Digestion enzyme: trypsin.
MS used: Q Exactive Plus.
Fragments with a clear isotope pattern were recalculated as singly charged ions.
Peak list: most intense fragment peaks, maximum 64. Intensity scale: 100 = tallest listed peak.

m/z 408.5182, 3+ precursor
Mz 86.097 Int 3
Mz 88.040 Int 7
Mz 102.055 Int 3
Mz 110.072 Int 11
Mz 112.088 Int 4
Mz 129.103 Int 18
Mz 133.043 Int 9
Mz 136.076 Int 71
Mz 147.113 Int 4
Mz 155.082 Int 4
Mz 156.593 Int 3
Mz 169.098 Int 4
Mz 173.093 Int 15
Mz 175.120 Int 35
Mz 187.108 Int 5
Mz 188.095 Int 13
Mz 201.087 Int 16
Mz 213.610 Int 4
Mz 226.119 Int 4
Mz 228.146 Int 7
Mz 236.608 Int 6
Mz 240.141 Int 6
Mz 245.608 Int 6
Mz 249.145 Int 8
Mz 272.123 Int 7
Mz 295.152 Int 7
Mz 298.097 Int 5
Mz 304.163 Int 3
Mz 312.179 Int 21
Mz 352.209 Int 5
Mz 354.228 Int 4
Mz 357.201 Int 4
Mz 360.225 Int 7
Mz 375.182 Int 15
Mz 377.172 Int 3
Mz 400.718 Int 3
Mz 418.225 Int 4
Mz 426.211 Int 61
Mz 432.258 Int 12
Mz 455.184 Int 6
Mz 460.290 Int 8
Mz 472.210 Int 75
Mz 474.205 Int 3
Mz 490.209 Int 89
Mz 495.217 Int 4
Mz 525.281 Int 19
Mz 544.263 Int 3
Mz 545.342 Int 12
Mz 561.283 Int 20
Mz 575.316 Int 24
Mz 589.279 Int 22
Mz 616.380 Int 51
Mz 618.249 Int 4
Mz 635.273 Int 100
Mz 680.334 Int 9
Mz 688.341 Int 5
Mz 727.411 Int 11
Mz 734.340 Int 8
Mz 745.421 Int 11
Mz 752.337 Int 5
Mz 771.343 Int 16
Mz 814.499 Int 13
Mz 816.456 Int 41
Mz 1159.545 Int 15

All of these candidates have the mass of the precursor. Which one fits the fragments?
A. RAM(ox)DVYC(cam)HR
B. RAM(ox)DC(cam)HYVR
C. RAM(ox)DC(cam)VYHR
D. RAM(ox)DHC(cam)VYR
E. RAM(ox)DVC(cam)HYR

A.

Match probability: 99%
Marked peaks: 635.273 [y4]; 490.209 [b4]; 472.210 [y3]; 136.076 [imm Y]; 426.211 [b4-CH4SO]; 175.120 [y1]; 589.279 [b5]; 312.179 [y2]; 561.283 [a5]; 525.281 [b5-CH4SO]; 375.182 [b3]; 188.095 [b3^2]; 110.072 [imm H]; 133.043 [imm C(cam)]; 734.340 [y5]; 88.040 [imm D]; 228.146 [b2]; 295.152 [y2-NH3]; 236.608 [y3^2]; 455.184 [y3-NH3]; 245.608 [b4^2]; 752.337 [b6]; 298.097 [internal C(cam)H]; 688.341 [b6-CH4SO]; 112.088 [imm R-NH3]; 618.249 [y4-NH3]; 156.593 [y2^2]